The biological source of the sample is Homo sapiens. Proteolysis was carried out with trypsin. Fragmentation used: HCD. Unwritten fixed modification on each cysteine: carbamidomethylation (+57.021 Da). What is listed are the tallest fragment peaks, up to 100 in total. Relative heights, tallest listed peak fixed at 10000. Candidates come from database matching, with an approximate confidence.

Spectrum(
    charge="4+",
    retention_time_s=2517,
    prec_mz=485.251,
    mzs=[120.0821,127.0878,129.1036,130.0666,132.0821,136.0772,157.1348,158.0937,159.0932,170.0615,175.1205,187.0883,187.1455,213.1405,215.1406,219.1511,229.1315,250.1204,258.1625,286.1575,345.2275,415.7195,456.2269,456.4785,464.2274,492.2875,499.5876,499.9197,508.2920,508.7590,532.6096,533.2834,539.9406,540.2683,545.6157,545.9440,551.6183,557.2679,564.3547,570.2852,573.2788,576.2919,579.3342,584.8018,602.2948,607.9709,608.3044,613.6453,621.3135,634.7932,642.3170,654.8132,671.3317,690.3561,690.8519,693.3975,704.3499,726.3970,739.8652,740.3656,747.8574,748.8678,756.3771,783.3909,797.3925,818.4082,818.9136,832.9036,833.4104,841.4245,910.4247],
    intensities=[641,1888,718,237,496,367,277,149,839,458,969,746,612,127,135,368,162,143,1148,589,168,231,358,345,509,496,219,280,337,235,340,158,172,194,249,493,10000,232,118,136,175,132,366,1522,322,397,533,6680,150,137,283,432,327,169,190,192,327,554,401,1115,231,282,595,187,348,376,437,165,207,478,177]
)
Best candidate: VWGVGRDNGRDFAYVAR (confidence 0.99)
PTMs: none | Chemical formula: C86H128N28O24 | Theoretical neutral mass: 1936.9656 Da | Matched intensity: 66% | Backbone bonds with an ion: 12 of 16 | Protein: Amyloid beta precursor protein binding family B member 2 (APBB2, Q92870) | Location: 500-516 | Precursor neutral mass: 1936.975 Da | Stretches of unproven order: G5-R6, N8-R10, V15-A16
Fragment annotation:
551.6183	y15³⁺
613.6453	y16³⁺
584.8018	y10²⁺
258.1625	a2
740.3656	y13-NH3²⁺
175.1205	y1
159.0932	imm W
120.0821	imm F
286.1575	b2
726.3970	y6
841.4245	y7
818.9136	y15-NH3²⁺ iso1
739.8652	y13-H2O²⁺
818.4082	y15-NH3²⁺
136.0772	imm Y
579.3342	y5
797.3925	b14²⁺
532.6096	y14³⁺
508.2920	y4
671.3317	b12-H2O²⁺
642.3170	y11²⁺
499.9197	y13³⁺ iso1
499.5876	y13³⁺
345.2275	y3
229.1315	y2-NH3
158.0937	y1-NH3
576.2919	y10-NH3²⁺